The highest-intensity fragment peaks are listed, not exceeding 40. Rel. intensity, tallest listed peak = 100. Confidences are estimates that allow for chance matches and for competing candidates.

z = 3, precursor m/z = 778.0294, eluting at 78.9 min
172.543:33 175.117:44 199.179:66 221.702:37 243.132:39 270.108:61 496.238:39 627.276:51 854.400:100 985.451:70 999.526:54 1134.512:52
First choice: LLGKEEYGDENVMGAVMAYDK - fairly high
Molecular formula: C101H158N24O35S2
Mass error: -4.2 ppm
Share of listed intensity explained: 58%
Bond coverage: 5 of 20
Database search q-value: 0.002
Source protein: Uncharacterized protein (NITMOv2_0369, A0A0K2G791)
Protein positions: 135-155
Measured neutral mass: 2331.066 Da
Residues the ladder does not order: L1-E10, N11-V12, G14-V16, A18-K21
Ions assigned:
mz,ion
496.238,y(4)
627.276,y(5)
854.400,y(8)
985.451,y(9)
1134.512,b(10)
199.179,a(2)

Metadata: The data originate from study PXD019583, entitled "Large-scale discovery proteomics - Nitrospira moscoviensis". Derived from Nitrospira moscoviensis. Sample conditions: run type: fraction series; strain: M-1; genome: NZ_CP011801.1; material: cells; medium: NOB mineral salts medium with nitrite; setting: membrane bioreactor, steady state; extract: soluble protein fraction, high pH reversed-phase fractionated; fraction: high pH fraction 4. Digestion enzyme: trypsin. The data come from Q Exactive.